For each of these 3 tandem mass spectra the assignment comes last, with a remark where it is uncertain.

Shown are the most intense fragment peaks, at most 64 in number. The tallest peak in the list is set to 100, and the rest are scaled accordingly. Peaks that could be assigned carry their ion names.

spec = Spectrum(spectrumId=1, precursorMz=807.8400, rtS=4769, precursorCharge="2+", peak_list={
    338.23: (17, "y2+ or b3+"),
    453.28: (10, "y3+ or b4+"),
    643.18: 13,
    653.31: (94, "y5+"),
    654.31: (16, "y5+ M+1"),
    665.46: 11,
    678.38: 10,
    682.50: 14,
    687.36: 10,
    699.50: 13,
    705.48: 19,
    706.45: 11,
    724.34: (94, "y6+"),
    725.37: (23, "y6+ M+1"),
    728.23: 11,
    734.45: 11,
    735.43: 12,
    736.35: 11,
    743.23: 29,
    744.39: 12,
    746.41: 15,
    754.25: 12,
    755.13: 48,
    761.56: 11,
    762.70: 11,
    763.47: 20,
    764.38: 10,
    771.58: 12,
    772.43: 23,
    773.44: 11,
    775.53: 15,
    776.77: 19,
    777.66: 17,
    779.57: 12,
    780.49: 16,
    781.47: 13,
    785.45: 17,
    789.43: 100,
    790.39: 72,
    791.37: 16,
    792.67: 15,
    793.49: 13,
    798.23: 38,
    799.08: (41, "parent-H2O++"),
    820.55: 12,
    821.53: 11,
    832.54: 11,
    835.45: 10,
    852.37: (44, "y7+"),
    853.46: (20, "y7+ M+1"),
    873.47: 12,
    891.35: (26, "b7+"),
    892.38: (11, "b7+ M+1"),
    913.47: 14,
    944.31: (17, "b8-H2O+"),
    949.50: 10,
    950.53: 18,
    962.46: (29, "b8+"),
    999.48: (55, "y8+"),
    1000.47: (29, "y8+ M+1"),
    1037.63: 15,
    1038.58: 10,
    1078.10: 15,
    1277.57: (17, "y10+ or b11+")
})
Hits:
1. YSSDYFQAP(ox)SDYR (medium)
Measured neutral mass: 1613.665 Da

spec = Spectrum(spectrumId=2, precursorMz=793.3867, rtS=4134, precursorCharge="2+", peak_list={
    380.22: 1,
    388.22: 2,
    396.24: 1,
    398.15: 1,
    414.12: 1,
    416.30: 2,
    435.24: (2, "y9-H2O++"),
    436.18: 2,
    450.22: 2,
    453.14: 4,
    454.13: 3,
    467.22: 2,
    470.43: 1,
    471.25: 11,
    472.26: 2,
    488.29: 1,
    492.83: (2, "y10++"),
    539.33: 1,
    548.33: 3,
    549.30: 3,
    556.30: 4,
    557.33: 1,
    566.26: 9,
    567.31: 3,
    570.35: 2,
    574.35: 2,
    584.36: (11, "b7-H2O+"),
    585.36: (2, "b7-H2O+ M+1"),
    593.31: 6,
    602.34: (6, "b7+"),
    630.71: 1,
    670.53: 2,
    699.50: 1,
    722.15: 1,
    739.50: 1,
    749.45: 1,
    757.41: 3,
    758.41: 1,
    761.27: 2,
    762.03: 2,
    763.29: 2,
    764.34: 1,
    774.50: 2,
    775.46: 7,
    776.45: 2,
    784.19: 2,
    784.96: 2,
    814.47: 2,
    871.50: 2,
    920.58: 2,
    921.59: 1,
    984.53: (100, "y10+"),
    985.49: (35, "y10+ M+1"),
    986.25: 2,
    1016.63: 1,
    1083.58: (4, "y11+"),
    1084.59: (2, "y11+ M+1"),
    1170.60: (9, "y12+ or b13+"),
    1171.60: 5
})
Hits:
1. STGGISVPGPM(diox)GPSGPR (fairly high)
Modifications: dioxidation on M11
Chemical formula: C65H108N20O24S
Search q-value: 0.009
Measured neutral mass: 1584.759 Da

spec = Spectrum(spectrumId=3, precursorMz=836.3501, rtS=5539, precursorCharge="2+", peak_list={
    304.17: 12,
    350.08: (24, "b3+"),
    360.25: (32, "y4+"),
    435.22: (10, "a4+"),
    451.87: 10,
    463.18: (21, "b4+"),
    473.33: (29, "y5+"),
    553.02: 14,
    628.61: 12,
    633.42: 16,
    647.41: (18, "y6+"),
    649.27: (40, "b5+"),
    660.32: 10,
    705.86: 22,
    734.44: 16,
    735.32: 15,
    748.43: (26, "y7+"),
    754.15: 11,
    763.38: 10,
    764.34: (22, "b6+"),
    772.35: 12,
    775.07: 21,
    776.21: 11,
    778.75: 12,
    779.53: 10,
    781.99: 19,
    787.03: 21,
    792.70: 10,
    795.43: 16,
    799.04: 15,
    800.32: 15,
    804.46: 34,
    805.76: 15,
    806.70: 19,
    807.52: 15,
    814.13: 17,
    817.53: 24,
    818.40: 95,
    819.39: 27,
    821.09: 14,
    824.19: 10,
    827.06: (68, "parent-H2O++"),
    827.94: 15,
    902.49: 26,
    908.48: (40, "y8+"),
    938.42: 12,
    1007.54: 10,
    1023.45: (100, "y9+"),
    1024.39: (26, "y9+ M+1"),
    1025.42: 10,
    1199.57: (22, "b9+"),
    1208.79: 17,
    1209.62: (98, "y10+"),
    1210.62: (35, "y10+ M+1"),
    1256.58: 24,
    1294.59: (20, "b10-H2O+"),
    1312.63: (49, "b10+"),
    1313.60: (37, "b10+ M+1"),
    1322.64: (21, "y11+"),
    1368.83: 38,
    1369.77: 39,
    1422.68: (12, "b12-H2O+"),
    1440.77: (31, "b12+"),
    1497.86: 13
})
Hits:
1. DSM(ox)IWDC(cam)TC(pam)IGAGR (fairly high)
Modifications: oxidation on M3, carbamidomethylation on C7 and propionamide on C9
Chemical formula: C67H106N20O24S3
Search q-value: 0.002
Measured neutral mass: 1670.686 Da

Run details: Sample: Homo sapiens. Enzyme used for proteolysis: trypsin. The fragments were produced by CID. Expect fragment mass errors of up to 0.5 m/z.